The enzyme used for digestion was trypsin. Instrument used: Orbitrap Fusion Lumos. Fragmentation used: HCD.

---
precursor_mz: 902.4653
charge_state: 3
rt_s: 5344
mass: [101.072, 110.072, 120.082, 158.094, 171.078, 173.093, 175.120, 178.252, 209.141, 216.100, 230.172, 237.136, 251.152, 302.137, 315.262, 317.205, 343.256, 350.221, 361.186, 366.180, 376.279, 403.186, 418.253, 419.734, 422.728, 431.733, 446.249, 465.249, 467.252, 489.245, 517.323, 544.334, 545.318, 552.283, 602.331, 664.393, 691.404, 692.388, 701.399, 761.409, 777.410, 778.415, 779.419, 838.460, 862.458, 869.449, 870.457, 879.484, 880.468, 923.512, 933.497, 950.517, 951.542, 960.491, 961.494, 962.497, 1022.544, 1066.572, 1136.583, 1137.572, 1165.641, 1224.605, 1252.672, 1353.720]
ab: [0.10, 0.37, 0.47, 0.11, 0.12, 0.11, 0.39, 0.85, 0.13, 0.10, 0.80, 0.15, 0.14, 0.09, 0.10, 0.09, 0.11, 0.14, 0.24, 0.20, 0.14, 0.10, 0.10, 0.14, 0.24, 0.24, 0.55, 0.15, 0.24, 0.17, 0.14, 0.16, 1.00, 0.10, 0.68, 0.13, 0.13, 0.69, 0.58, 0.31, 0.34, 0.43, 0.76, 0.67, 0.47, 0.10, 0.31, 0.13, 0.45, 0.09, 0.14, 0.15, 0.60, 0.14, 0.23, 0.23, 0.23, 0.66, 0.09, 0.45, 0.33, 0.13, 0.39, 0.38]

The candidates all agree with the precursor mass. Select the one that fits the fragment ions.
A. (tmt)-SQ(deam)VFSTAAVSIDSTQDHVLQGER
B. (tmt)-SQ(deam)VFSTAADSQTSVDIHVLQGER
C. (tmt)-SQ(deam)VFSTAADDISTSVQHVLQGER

B

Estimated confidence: 0.99
What each peak is:
ion	m/z
imm Q	101.072
imm H	110.072
imm F	120.082
y1-NH3	158.094
TA internal	173.093
y1	175.120
HV-CO internal	209.141
SQ internal	216.100
whole tag	230.172
HV internal	237.136
IH internal	251.152
SVD internal	302.137
b1	317.205
IHV internal	350.221
y3	361.186
DIH internal	366.180
TSVD internal	403.186
a2	418.253
y7++	419.734
b2	446.249
VDIH internal	465.249
y4	489.245
a3	517.323
b3	545.318
y5	602.331
a4	664.393
b4	692.388
y6	701.399
b5-H2O	761.409
b5	779.419
y7	838.460
b6-H2O	862.458
b6	880.468
b7-H2O	933.497
y8	951.542
b8	1022.544
y9	1066.572
b9	1137.572
y10	1165.641
b10	1224.605
y11	1252.672
y12	1353.720